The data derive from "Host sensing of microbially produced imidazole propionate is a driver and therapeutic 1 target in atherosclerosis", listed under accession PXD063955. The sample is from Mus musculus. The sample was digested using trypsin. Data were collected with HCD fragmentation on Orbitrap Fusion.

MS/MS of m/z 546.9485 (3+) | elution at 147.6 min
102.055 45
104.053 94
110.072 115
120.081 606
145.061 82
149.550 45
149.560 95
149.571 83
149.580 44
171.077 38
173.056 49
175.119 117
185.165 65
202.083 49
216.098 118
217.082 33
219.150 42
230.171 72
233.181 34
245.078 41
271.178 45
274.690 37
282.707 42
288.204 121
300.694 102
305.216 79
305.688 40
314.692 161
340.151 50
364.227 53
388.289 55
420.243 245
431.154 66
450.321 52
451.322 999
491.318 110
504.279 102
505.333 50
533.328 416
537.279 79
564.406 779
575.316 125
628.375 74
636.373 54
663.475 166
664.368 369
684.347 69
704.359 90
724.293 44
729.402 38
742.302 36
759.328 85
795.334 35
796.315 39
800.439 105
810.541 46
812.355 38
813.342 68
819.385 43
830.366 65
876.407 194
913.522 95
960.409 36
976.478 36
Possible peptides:
1) [TMTpro]-DLMVGDEASELR, probability 99%
Modified residues: a TMTpro tag on the N-terminus
Chemical formula: C62[13C]7H116N16[15N]2O25S
Theoretical neutral mass: 1637.8255 Da
Intensity explained: 29%
Bond coverage: 10 of 11
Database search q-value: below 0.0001
Stretches of unproven order: S9-E10
Fragment matches:
102.055 45 Imm-E
104.053 94 Imm-M
110.072 115 none
120.081 606 none
145.061 82 none
149.550 45 none
149.560 95 none
149.571 83 none
149.580 44 none
171.077 38 none
173.056 49 none
175.119 117 y1
185.165 65 none
202.083 49 none
216.098 118 none
217.082 33 none
219.150 42 none
230.171 72 none
233.181 34 none
245.078 41 none
271.178 45 y2-NH3
274.690 37 none
282.707 42 none
288.204 121 y2
300.694 102 none
305.216 79 cleaved tag
305.688 40 none
314.692 161 none
340.151 50 none
364.227 53 none
388.289 55 none
420.243 245 b1
431.154 66 none
450.321 52 none
451.322 999 none
491.318 110 none
504.279 102 y4
505.333 50 a2
533.328 416 b2
537.279 79 none
564.406 779 none
575.316 125 y5
628.375 74 none
636.373 54 a3
663.475 166 none
664.368 369 b3
684.347 69 none
704.359 90 y6
724.293 44 none
729.402 38 none
742.302 36 none
759.328 85 none
795.334 35 none
796.315 39 none
800.439 105 none
810.541 46 none
812.355 38 none
813.342 68 none
819.385 43 y7
830.366 65 none
876.407 194 y8
913.522 95 none
960.409 36 none
976.478 36 none